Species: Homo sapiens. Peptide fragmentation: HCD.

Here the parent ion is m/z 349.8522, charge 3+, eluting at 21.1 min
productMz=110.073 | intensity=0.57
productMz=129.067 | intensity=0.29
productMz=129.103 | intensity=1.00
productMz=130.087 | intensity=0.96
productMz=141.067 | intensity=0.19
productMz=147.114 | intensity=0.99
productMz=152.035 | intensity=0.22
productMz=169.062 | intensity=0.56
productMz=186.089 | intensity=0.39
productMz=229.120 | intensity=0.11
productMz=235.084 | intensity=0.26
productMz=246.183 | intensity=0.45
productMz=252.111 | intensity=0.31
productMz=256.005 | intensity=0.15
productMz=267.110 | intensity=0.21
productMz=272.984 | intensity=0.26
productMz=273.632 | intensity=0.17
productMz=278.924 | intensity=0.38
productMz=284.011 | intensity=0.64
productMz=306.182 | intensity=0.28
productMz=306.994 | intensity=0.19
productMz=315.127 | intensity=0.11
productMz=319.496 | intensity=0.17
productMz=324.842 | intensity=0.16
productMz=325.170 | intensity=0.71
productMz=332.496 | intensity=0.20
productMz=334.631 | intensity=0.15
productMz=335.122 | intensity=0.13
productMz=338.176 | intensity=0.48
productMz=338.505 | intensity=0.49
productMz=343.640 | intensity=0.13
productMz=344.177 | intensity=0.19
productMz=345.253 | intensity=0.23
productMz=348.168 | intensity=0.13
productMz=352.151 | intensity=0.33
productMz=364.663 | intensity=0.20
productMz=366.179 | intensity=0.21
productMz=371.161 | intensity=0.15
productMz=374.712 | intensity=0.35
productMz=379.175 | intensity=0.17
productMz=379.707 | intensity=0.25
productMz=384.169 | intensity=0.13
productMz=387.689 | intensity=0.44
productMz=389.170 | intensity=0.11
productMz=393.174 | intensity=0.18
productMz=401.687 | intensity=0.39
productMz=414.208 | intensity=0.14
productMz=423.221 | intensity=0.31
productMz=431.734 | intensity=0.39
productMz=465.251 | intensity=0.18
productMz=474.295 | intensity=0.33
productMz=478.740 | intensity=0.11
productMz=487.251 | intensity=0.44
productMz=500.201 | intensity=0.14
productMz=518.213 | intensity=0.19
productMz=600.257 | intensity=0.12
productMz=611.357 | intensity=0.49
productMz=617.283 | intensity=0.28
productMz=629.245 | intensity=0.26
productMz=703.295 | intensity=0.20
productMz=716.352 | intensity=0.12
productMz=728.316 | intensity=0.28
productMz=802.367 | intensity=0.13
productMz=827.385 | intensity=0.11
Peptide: GQNHHEVVK
Certainty: confident
Modified residues: none; Theoretical neutral mass: 1046.5257 Da; Precursor mass error: +8.6 ppm; Matched intensity: 57%; Backbone bonds with an ion: 7 of 8; Protein: Vascular endothelial growth factor A, long form (VEGFA, P15692); Protein positions: 214-222; Residues whose order the peaks leave open: G1-Q2
Annotated peaks: H immonium = 110.073, y1-H2O = 129.103, y1-NH3 = 130.087, y1 = 147.114, b2-NH3 = 169.062, b2 = 186.089, internal EV = 229.120, y2 = 246.183, internal NH = 252.111, internal HE = 267.110, y5^2 = 306.182, b6-NH3^2 = 343.640, precursor-NH3^3 = 344.177, y3 = 345.253, internal HEV-H2O = 348.168, b6^2 = 352.151, internal HEV = 366.179, y6^2 = 374.712, internal NHH = 389.170, b7-NH3^2 = 393.174, b7^2 = 401.687, y7-NH3^2 = 423.221, y7^2 = 431.734, internal HEVV = 465.251, y4 = 474.295, y8-NH3^2 = 487.251, internal NHHE = 518.213, y5 = 611.357, b6 = 703.295, b7 = 802.367